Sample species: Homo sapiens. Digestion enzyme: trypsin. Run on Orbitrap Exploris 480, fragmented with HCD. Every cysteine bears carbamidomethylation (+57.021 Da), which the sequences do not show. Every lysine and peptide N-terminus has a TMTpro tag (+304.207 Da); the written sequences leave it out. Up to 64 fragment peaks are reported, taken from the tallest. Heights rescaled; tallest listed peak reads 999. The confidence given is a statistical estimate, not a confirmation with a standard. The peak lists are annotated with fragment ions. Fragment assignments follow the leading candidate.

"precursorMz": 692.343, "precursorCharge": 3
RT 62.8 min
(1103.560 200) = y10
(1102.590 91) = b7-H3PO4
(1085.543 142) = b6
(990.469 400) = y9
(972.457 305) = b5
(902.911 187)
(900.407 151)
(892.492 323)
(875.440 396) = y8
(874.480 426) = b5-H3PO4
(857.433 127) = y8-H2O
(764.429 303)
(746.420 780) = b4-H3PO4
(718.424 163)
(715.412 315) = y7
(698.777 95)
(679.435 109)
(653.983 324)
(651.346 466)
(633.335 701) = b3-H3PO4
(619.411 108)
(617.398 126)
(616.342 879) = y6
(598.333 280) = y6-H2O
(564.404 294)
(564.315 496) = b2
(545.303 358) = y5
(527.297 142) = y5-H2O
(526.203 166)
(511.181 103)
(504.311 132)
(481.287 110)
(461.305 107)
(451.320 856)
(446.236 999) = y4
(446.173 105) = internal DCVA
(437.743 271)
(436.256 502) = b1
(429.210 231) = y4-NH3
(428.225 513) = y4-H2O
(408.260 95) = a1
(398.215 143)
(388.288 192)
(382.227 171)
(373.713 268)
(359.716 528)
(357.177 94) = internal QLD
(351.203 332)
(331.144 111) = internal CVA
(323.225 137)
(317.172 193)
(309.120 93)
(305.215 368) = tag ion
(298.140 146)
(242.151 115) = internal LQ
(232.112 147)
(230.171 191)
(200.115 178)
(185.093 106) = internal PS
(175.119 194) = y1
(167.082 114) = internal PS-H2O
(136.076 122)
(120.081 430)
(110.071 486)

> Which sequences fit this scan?
1. MQS(+79.97)LQLDCVAVPSSR (highly likely)

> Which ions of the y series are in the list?
y1, y4, y5, y6, y7, y8, y9 and y10.

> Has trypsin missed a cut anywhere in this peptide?
Missed cleavages: none.

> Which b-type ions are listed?
b1, b2, b5 and b6.